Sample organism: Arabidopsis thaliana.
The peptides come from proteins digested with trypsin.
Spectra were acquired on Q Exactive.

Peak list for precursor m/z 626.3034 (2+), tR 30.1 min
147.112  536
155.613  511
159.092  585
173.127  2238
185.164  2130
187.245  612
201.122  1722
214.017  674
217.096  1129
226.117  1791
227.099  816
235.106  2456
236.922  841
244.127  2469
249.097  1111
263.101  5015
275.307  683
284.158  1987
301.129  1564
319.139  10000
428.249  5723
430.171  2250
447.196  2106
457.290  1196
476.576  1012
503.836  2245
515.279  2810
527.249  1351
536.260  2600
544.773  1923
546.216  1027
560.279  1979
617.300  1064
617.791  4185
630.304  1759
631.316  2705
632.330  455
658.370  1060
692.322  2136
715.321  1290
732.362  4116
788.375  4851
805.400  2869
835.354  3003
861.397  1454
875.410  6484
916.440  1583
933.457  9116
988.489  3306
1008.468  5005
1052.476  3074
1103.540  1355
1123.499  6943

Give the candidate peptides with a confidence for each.
KDFETAIQHY
Reliability: 99%

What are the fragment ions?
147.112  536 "unknown"
155.613  511 "unknown"
159.092  585 "unknown"
173.127  2238 "unknown"
185.164  2130 "unknown"
187.245  612 "unknown"
201.122  1722 "unknown"
214.017  674 "unknown"
217.096  1129 "unknown"
226.117  1791 "b2-H2O"
227.099  816 "b2-NH3"
235.106  2456 "DF-CO internal"
236.922  841 "unknown"
244.127  2469 "b2"
249.097  1111 "unknown"
263.101  5015 "DF internal"
275.307  683 "unknown"
284.158  1987 "unknown"
301.129  1564 "y2-H2O"
319.139  10000 "y2"
428.249  5723 "unknown"
430.171  2250 "y3-NH3"
447.196  2106 "y3"
457.290  1196 "unknown"
476.576  1012 "unknown"
503.836  2245 "unknown"
515.279  2810 "unknown"
527.249  1351 "b9-NH3^2+"
536.260  2600 "unknown"
544.773  1923 "unknown"
546.216  1027 "unknown"
560.279  1979 "y4"
617.300  1064 "precursor-H2O^2+"
617.791  4185 "precursor-NH3^2+"
630.304  1759 "unknown"
631.316  2705 "y5"
632.330  455 "unknown"
658.370  1060 "unknown"
692.322  2136 "b6"
715.321  1290 "unknown"
732.362  4116 "y6"
788.375  4851 "b7-NH3"
805.400  2869 "b7"
835.354  3003 "unknown"
861.397  1454 "y7"
875.410  6484 "unknown"
916.440  1583 "b8-NH3"
933.457  9116 "b8"
988.489  3306 "unknown"
1008.468  5005 "y8"
1052.476  3074 "unknown"
1103.540  1355 "unknown"
1123.499  6943 "y9"

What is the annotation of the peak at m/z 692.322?
The annotation at m/z 692.322 is b6, which stands for the first 6 residues (KDFETA), charge 1+.

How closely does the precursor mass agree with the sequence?
Calculation gives m/z 626.3039, hence an error of -0.7 ppm.

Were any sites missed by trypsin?
1; cleavage was missed after K1.